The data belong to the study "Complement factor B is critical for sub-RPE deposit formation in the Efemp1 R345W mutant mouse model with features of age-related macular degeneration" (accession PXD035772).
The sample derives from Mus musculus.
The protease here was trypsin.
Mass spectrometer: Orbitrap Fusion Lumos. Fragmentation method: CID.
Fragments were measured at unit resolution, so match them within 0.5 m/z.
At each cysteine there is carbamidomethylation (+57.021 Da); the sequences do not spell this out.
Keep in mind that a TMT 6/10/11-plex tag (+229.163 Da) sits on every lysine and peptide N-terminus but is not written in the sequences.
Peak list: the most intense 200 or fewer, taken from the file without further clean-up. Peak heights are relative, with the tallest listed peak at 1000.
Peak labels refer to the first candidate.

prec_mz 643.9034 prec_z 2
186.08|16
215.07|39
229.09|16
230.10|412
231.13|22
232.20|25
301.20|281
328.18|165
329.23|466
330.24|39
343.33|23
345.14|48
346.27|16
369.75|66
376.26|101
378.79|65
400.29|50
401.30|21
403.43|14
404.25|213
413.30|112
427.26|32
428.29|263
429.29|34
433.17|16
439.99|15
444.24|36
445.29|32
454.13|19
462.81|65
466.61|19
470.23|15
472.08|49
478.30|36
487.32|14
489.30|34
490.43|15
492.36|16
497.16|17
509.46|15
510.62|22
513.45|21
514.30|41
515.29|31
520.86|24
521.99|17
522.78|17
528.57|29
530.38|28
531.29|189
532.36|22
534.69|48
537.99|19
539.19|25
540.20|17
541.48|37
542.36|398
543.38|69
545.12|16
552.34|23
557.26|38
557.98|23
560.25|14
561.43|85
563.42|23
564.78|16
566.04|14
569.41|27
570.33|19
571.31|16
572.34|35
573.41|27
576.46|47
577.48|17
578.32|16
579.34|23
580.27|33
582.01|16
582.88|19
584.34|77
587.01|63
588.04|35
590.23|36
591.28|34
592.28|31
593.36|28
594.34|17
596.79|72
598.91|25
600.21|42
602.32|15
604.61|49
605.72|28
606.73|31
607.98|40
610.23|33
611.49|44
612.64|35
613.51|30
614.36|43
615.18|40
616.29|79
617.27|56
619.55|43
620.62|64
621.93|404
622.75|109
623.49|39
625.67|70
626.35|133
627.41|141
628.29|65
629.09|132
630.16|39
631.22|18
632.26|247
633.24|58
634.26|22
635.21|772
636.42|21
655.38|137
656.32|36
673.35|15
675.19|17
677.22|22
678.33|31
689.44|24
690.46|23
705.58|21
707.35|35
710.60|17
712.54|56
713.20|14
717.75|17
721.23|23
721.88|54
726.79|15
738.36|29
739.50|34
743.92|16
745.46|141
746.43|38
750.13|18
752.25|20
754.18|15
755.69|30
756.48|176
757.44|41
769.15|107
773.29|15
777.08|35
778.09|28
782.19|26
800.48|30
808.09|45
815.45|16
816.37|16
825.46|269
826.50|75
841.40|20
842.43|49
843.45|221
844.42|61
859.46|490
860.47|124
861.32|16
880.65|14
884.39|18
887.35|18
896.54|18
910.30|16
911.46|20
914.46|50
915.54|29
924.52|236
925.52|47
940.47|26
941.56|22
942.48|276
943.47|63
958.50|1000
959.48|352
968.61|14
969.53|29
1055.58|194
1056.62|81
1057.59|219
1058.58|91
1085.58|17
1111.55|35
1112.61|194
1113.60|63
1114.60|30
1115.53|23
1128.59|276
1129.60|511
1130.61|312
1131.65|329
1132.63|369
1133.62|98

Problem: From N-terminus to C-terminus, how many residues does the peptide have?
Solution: Length: 10 residues.

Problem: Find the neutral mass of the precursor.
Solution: First m/z − 1.00728, then × 2: 1285.792 Da.

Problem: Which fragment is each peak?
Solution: [(345.14, "y3 +LGR"), (444.24, "y4 +V"), (531.29, "y5 +S"), (632.26, "y6 +T"), (745.46, "y7 +I"), (859.46, "y8 +N"), (958.50, "y9 +V"), (329.23, "b1 +V"), (428.29, "b2 +V"), (542.36, "b3 +N"), (655.38, "b4 +I"), (756.48, "b5 +T"), (843.45, "b6 +S"), (942.48, "b7 +V"), (1055.58, "b8 +L"), (1112.61, "b9 +G"), (215.07, "y2-NH3"), (328.18, "y3-NH3"), (841.40, "y8-H2O"), (842.43, "y8-NH3"), (940.47, "y9-H2O"), (738.36, "b5-H2O"), (825.46, "b6-H2O"), (924.52, "b7-H2O"), (301.20, "a1"), (400.29, "a2"), (627.41, "a4"), (635.21, "precursor-H2O^2+"), (429.29, "b2 isotope"), (532.36, "y5 isotope"), (543.38, "b3 isotope"), (633.24, "y6 isotope"), (656.32, "b4 isotope"), (746.43, "y7 isotope"), (757.44, "b5 isotope"), (844.42, "b6 isotope"), (860.47, "y8 isotope"), (943.47, "b7 isotope"), (959.48, "y9 isotope"), (1056.62, "b8 isotope"), (1113.60, "b9 isotope")]

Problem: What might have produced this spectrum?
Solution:
1) VVNITSVLGR (0.99)

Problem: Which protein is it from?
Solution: Retinol dehydrogenase 5 (Rdh5, O55240), residues 158 to 167.

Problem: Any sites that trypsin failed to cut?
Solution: Zero.